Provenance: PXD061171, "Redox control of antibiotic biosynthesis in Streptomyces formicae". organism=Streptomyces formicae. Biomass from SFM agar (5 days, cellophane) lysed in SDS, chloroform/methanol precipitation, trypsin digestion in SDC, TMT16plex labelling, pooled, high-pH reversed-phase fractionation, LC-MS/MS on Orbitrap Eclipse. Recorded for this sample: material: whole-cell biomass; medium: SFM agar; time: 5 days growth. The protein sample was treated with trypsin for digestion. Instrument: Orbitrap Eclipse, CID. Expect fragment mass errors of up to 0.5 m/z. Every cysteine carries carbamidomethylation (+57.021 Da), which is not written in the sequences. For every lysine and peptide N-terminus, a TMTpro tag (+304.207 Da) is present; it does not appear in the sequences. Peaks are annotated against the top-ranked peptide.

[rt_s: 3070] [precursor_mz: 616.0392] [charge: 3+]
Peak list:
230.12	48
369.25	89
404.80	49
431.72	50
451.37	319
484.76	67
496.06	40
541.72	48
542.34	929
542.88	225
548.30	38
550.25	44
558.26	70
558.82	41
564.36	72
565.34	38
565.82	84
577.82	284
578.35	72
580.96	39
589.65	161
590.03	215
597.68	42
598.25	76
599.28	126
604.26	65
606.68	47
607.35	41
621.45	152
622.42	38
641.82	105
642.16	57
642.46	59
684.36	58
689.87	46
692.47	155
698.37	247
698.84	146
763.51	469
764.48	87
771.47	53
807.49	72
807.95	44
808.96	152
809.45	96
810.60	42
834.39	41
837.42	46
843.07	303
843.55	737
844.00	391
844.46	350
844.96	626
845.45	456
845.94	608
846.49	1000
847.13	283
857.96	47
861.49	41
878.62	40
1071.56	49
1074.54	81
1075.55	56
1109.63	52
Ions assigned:
mz,ion
451.37,y1 +K
564.36,y2 +I
621.45,y3 +G
692.47,y4 +A
763.51,y5 +A
878.62,y6 +D
1109.63,y8 +AC
369.25,b1^2+ +K
404.80,b2^2+ +A
542.34,b4^2+ +CD
577.82,b5^2+ +A
641.82,b7^2+ +AG
698.37,b8^2+ +I
861.49,y6-NH3
622.42,y3 iso1
764.48,y5 iso1
Sequences that fit:
* KACDAAGIK [99%]
PTMs: only the fixed ones; Molecular formula: C62[13C]21H143N15[15N]6O22S; Matched intensity: 29%; Cleavages seen: 8 of 8; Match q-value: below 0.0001; From protein: L-arabinose-binding periplasmic protein AraF (KY5_6183, A0A291QHL6); Residues: 357-365; Order taken from the database: none